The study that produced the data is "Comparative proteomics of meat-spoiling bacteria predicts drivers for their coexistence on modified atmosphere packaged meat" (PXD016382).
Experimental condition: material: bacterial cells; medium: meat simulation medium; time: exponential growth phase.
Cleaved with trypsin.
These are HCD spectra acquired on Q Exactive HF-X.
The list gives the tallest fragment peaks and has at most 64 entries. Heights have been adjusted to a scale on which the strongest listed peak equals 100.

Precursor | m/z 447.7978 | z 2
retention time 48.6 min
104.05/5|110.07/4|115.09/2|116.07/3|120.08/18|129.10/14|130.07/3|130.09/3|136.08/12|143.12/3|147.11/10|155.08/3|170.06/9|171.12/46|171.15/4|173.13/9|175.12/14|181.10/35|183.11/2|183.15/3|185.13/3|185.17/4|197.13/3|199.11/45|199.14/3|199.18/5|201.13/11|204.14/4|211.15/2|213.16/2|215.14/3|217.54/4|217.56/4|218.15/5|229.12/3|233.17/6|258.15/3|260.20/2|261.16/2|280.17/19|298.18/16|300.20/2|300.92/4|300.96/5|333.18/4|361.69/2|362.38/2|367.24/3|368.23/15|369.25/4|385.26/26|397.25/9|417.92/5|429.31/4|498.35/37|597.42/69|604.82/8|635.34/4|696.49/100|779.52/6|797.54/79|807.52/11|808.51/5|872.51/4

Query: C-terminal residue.
Arginine, i.e. R.

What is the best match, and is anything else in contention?
PTVVLPLR
ID confidence: secure, 99%

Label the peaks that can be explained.
y1 at 175.12; y3 at 385.26; y4 at 498.35; y5 at 597.42; y6 at 696.49; y7 at 797.54; b2 at 199.11; b3 at 298.18; b4 at 397.25; y3-NH3 at 368.23; b2-H2O at 181.10; b3-H2O at 280.17; a2 at 171.12; a4 at 369.25; int(VV-CO) at 171.15; int(TV-CO) at 173.13; int(TV-H2O) at 183.11; int(LP-CO) at 183.15; int(VL-CO) at 185.17; int(VV) at 199.14; int(TV) at 201.13; int(LP) at 211.15; int(VL) at 213.16

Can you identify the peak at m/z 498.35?
The ion y4 gives the peak at m/z 498.35; it corresponds to the last 4 residues (LPLR), charge 1+.

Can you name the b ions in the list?
b2, b3 and b4.

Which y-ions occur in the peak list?
y1, y3, y4, y5, y6 and y7.